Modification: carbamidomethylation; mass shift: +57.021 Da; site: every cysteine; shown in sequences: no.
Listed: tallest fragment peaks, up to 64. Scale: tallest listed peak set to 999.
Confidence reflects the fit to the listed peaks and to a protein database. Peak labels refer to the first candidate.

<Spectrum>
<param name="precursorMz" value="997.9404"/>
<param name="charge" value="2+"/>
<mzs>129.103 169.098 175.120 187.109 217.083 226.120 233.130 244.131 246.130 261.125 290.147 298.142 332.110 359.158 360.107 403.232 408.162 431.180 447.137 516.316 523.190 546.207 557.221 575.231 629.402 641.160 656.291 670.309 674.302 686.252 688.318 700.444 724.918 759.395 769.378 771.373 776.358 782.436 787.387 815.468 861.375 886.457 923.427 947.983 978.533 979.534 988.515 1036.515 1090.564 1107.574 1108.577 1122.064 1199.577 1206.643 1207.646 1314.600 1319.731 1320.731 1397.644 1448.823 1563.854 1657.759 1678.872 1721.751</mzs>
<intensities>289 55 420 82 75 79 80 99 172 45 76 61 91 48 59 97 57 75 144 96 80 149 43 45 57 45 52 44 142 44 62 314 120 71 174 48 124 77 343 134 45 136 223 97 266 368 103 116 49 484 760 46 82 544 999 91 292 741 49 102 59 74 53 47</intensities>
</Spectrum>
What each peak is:
175.120,y1
246.130,a2
776.358,y7
861.375,y14++
923.427,y8
1036.515,y9
1199.577,y10
1314.600,y11
1397.644,y12-CH4SO
1657.759,y14-CH4SO
1721.751,y14
Top candidate: CLPYM(+15.99)DYIFGNETEAR (0.90)
Modified residues: oxidation on M5 | Chemical formula: C87H127N21O29S2 | Theoretical neutral mass: 1993.8550 Da | Precursor error: +5.6 ppm | Explained intensity: 14% | Residues whose order the peaks leave open: C1-L2, P3-M5, G10-A15

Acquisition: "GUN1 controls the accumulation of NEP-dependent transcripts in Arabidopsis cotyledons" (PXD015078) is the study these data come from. Sample from Arabidopsis thaliana. Sample conditions: strain: Col-0; genotype: wild type; material: seedlings (cotyledons); treatment: lincomycin; time: 6 days after sowing; extract: soluble protein fraction. The digestion used trypsin. Which instrument? Q Exactive.